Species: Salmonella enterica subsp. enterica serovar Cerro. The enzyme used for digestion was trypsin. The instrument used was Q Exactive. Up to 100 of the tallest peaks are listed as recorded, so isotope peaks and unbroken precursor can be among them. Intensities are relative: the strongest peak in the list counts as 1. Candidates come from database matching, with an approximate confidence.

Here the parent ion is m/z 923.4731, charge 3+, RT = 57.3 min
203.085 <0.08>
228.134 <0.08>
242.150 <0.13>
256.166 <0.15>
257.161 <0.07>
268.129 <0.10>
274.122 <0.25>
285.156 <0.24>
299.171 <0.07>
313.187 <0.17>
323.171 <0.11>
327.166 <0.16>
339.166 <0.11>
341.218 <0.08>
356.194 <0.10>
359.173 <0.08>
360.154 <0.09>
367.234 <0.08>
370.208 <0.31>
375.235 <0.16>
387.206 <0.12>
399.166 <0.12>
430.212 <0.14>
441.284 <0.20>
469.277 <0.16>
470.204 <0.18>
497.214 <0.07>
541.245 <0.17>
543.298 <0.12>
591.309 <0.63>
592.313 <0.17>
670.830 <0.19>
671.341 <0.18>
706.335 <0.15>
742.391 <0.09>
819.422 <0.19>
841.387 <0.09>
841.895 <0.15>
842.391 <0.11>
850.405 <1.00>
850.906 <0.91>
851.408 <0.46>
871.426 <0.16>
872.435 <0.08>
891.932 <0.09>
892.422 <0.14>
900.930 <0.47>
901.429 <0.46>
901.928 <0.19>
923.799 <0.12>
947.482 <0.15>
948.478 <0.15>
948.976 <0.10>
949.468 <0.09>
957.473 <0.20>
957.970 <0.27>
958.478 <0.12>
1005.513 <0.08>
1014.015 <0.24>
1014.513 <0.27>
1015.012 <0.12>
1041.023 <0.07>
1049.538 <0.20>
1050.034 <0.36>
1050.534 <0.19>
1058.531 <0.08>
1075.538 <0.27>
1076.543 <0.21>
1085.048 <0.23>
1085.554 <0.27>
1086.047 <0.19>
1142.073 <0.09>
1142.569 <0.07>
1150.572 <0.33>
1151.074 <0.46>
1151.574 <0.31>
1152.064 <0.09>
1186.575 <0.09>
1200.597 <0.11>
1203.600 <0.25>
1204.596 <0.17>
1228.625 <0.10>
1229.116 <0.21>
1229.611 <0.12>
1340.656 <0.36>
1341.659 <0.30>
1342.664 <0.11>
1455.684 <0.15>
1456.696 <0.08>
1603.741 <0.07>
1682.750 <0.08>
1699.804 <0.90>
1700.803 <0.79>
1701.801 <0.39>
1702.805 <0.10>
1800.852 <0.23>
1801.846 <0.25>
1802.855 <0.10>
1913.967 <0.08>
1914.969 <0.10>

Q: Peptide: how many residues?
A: Its length is 25 residues.

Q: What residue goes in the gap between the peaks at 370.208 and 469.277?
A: For a gap of 99.069, the match is valine (V), with residue mass 99.068.

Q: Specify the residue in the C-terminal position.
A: Arginine (R)

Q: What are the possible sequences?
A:
1) ALQGVMAALLTPFDHQQQLDSESLR: 99%

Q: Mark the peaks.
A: 203.085 int. MA, 242.150 int. LQ, 256.166 int. AAL, 274.122 int. MAA, 285.156 int. QGV, 299.171 int. LQG, 313.187 b3, 359.173 int. GVMA, 360.154 int. PFD, 370.208 b4, 375.235 y3, 387.206 int. MAAL, 441.284 a5, 469.277 b5, 497.214 int. PFDH, 591.309 y5, 592.313 y5 isotope, 670.830 y11++, 706.335 y6, 742.391 b8, 819.422 y7, 841.895 y14-NH3++, 842.391 y14-NH3++ isotope, 850.405 y14++, 850.906 y14++ isotope, 851.408 y14++ 2nd isotope, 891.932 y15-H2O++, 892.422 y15-NH3++, 900.930 y15++, 901.429 y15++ isotope, 901.928 y15++ 2nd isotope, 947.482 y8, 948.478 y8 isotope, 957.473 y16++, 957.970 y16++ isotope, 958.478 y16++ 2nd isotope, 1014.015 y17++, 1014.513 y17++ isotope, 1015.012 y17++ 2nd isotope, 1041.023 y18-NH3++, 1049.538 y18++, 1050.034 y18++ isotope, 1050.534 y18++ 2nd isotope, 1075.538 y9, 1076.543 y9 isotope, 1085.048 y19++, 1085.554 y19++ isotope, 1086.047 y19++ 2nd isotope, 1150.572 y20++, 1151.074 y20++ isotope, 1151.574 y20++ 2nd isotope, 1186.575 y10-NH3, 1203.600 y10, 1204.596 y10 isotope, 1228.625 y22++, 1229.116 y22++ isotope, 1229.611 y22++ 2nd isotope, 1340.656 y11, 1341.659 y11 isotope, 1342.664 y11 2nd isotope, 1455.684 y12, 1456.696 y12 isotope, 1699.804 y14, 1700.803 y14 isotope, 1701.801 y14 2nd isotope, 1702.805 y14 3rd isotope, 1800.852 y15, 1801.846 y15 isotope, 1802.855 y15 2nd isotope

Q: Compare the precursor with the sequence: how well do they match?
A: With a calculated m/z of 923.4727, the error comes to +0.4 ppm.